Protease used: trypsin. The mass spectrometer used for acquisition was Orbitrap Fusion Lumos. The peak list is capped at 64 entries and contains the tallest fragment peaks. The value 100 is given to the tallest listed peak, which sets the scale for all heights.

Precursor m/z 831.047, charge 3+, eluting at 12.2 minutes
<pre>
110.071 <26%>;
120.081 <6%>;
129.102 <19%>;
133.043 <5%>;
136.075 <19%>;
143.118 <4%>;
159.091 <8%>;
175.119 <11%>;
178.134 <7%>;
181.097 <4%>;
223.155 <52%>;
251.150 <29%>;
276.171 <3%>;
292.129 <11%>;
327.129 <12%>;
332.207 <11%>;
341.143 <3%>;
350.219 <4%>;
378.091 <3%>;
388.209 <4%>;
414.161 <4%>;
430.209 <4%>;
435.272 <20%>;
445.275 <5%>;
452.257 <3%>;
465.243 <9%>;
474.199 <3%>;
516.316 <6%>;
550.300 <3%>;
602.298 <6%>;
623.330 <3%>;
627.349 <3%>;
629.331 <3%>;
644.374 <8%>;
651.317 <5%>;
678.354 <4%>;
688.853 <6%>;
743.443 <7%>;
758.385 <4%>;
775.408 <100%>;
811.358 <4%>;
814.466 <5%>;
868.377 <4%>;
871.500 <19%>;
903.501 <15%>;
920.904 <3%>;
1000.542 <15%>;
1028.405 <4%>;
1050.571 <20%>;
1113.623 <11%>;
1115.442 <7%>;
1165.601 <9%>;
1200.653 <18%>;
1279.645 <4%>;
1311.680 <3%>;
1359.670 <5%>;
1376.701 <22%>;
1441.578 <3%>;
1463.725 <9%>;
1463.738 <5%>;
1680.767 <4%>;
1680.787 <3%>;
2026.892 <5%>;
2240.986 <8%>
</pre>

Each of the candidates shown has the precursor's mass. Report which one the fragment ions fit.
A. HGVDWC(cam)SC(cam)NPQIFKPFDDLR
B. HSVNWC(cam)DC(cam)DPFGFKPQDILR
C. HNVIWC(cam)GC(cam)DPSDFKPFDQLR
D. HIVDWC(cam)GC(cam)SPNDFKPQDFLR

Final answer: D, HIVDWC(cam)GC(cam)SPNDFKPQDFLR. Number of matched b and y ions: 1 for A, 4 for B, 9 for C and 27 for D.

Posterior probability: 0.99
Fragment ions: imm H 110.071 | imm F 120.081 | imm C(cam) 133.043 | imm W 159.091 | y(1) 175.119 | a(2) 223.155 | b(2) 251.150 | int FK 276.171 | int PND 327.129 | b(3)-H2O 332.207 | int PQD 341.143 | b(3) 350.219 | int C(cam)GC(cam) 378.091 | y(6)^2 388.209 | int SPND 414.161 | y(3) 435.272 | y(7)^2 452.257 | b(4) 465.243 | int PNDF 474.199 | y(4) 550.300 | int PNDFK 602.298 | a(5) 623.330 | b(5) 651.317 | y(5) 678.354 | y(11)^2 688.853 | y(6)-NH3 758.385 | y(6) 775.408 | b(6) 811.358 | b(7) 868.377 | y(7) 903.501 | y(15)^2 920.904 | b(8) 1028.405 | y(8) 1050.571 | b(9) 1115.442 | y(9) 1165.601 | y(10) 1279.645 | y(11)-NH3 1359.670 | y(11) 1376.701 | b(12) 1441.578 | y(12) 1463.725 | y(14) 1680.787 | y(16) 2026.892 | y(18) 2240.986